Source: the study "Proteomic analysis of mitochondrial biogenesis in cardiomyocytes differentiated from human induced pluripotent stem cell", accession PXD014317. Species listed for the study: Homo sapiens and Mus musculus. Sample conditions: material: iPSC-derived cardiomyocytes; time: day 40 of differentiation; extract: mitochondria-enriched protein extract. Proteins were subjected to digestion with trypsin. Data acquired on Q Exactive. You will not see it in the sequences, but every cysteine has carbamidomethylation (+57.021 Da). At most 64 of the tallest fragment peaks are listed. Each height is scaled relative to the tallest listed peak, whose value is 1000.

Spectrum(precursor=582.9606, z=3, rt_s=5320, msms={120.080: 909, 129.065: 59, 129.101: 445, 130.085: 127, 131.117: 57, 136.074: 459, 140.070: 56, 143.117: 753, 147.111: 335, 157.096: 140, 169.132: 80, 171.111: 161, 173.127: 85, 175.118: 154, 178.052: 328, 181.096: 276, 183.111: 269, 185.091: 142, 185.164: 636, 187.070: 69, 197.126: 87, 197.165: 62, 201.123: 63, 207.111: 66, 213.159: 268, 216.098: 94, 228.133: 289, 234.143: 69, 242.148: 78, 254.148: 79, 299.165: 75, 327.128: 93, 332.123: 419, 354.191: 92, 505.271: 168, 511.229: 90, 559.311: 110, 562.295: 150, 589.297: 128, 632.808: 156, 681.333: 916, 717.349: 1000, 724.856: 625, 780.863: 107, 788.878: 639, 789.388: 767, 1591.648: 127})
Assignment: GLGASPSSCGFQVARPR
How sure: 0.90
Modifications: only the fixed ones | Elemental formula: C73H119N25O23S | Calculated mass: 1745.8631 Da | Bonds covered: 7 of 16 | Protein match: Synaptopodin 2-like protein (SYNPO2L, Q9H987) | Protein's organism: Homo sapiens | Residues whose order the peaks leave open: G1-L2, S8-P16
Fragment assignments: 681.333 y12²⁺, 120.080 F immonium, 143.117 a2, 788.878 y15²⁺, 724.856 y13²⁺, 228.133 b3, 171.111 b2, 632.808 y11²⁺, 175.118 y1, 589.297 y10²⁺, 216.098 int GAS, 242.148 int LGA, 299.165 b4